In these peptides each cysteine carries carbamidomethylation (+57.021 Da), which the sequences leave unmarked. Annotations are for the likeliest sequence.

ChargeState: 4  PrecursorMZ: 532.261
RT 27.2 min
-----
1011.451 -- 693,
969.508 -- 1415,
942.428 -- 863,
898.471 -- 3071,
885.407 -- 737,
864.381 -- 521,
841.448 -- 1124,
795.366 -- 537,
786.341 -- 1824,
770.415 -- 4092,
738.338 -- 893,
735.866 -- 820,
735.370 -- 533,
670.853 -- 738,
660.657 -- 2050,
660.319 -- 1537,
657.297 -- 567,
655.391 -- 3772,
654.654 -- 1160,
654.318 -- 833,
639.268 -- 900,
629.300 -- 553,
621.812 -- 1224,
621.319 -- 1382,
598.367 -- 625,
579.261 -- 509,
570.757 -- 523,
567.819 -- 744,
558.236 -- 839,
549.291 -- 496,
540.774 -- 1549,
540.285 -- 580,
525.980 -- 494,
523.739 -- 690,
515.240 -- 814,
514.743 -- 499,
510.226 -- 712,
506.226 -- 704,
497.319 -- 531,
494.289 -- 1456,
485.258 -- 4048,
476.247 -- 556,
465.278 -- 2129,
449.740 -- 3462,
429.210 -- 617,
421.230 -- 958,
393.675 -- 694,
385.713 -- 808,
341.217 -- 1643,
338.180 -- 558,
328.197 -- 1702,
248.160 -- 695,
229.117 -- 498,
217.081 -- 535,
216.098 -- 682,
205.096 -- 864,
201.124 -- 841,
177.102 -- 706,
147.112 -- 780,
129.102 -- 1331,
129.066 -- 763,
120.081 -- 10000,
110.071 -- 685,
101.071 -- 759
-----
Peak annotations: {"Imm-F": 120.081, "y7": 770.415, "y10++": 485.258, "y6": 655.391, "y9++": 449.740, "y9": 898.471, "y20+++ iso1": 660.657, "b7": 786.341, "y6++": 328.197, "y3": 341.217, "y11-NH3++": 540.774, "y20+++": 660.319, "y10": 969.508, "y13++": 621.319, "y1-H2O": 129.102, "y8": 841.448, "y8++": 421.230, "b2": 205.096, "b9": 942.428, "int. VE-CO": 201.124, "b5": 558.236, "y15++ iso1": 735.866, "b10++": 515.240, "y7++": 385.713, "y1": 147.112, "int. AG": 129.066, "Imm-Q": 101.071, "y14++": 670.853, "b8": 885.407, "a2": 177.102, "b10-H2O++": 506.226, "b7++": 393.675, "b10-H2O": 1011.451, "Imm-H": 110.071, "int. SQ": 216.098, "y5": 598.367, "y11-H2O++": 540.285, "b6": 657.297, "y10-H2O++": 476.247, "a6": 629.300, "int. TD": 217.081, "y15++": 735.370, "y4": 497.319, "b11-NH3++": 570.757, "b11++": 579.261, "int. VE": 229.117, "y11++": 549.291}
Call: FGTDHVEVGSQAGADGTRPPK [0.99]
Modifications: none
Monoisotopic mass: 2125.0188 Da
Observed mass: 2125.015 Da

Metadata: Frag. method: HCD. The sample consists of synthetic peptides.